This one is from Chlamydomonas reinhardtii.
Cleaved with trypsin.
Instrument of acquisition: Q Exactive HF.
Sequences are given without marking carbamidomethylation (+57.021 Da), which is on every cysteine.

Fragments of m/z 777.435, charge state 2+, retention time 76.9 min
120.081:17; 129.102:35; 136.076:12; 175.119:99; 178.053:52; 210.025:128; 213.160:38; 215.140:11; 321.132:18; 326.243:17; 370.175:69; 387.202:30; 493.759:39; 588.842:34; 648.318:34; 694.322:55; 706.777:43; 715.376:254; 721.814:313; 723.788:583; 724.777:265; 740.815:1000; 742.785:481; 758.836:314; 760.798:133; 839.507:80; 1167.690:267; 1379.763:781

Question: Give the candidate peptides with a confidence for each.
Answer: VLLLERDLSQPDR
ID confidence: 0.99
Lower-ranked matches: none in contention

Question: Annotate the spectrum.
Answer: 175.12 -> y1+, 213.16 -> b2+, 326.24 -> b3+, 370.18 -> y3-NH3+, 387.20 -> y3+, 493.76 -> y8++, 715.38 -> y6+, 839.51 -> b7+, 1167.69 -> b10+, 1379.76 -> b12+

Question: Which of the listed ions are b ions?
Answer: b2, b3, b7, b10 and b12.

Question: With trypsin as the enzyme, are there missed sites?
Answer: 1 missed: after R6.

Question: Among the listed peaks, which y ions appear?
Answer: y1, y3, y6 and y8.

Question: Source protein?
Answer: Squalene monooxygenase (CHLRE_17g734644v5, A0A2K3CR99), residues 57 to 69.